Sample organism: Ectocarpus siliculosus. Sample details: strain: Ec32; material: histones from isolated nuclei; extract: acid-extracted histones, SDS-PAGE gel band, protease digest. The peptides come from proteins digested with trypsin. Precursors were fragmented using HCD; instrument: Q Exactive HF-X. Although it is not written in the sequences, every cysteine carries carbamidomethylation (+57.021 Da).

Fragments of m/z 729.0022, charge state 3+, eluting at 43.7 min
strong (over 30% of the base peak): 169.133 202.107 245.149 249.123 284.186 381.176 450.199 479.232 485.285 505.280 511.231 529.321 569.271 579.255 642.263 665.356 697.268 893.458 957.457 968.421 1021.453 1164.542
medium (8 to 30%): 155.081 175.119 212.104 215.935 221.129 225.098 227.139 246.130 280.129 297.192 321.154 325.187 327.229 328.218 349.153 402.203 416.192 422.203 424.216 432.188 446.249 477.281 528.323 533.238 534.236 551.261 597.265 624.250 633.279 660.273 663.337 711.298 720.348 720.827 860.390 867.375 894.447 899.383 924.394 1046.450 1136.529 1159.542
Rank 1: SHNFSSPPGGPVPGGIGGM[+15.9949]GGM[+15.9949]R - 90%
Mods: oxidation on M19 and oxidation on M22; Formula: C91H141N29O30S2; Theoretical neutral mass: 2183.9841 Da; Mass error: +0.3 ppm; Explained intensity: 39%; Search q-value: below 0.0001; Protein: RRM domain-containing protein (Esi_0005_0014, D8LNL8); Location: 280-302; Protein's organism: Ectocarpus siliculosus; Precursor neutral mass: 2183.985 Da; Order taken from the database: S1-H2, N3-S6, P7-G10, G15-I16, G17-M22
Ions assigned: 175.119 (y1), 212.104 (internal PGG), 225.098 (b2), 325.187 (internal PGGI), 349.153 (internal NFS), 479.232 (y11-CH4SO++), 505.280 (internal PPGGPV), 511.231 (y11++), 533.238 (b11++), 633.279 (y7-CH4SO), 642.263 (b6-H2O), 660.273 (b6), 697.268 (y7), 867.375 (y9), 924.394 (y10), 957.457 (y11-CH4SO), 968.421 (b10), 1021.453 (y11), 1164.542 (b12)